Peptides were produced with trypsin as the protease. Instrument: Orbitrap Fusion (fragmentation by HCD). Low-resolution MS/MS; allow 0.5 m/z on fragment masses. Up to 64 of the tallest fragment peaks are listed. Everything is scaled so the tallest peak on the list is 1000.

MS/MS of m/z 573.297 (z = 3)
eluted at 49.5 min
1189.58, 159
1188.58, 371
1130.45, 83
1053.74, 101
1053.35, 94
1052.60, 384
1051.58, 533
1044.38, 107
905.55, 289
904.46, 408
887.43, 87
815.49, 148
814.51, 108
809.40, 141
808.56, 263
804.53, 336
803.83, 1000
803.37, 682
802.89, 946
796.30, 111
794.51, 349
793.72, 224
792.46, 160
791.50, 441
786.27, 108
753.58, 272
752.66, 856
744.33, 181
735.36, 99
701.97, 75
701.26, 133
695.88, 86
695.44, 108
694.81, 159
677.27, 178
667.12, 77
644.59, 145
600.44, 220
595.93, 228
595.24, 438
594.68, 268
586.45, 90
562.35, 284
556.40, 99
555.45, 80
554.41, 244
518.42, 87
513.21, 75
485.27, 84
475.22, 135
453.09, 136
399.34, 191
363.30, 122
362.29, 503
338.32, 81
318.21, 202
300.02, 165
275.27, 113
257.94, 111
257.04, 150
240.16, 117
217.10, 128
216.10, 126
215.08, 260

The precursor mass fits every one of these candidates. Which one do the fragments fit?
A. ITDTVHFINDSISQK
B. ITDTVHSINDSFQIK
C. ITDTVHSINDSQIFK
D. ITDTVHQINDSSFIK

Answer: A (ITDTVHFINDSISQK).

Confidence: confident
Matched peaks: y2 +QK at 275.27; y3 +S at 362.29; y4 +I at 475.22; y5 +S at 562.35; y6 +D at 677.27; y7 +N at 791.50; y8 +I at 904.46; y8++ at 453.09; y9 +F at 1051.58; y10 +H at 1188.58; y10++ at 595.24; y11++ +V at 644.59; y12++ +T at 694.81; y13++ +D at 752.66; y14++ +T at 802.89; b2 +IT at 215.08; b7 at 814.51; b14++ at 786.27; y8-NH3 at 887.43; y3 isotope at 363.30; y7 isotope at 792.46; y8 isotope at 905.55; y9 isotope at 1052.60; y10 isotope at 1189.58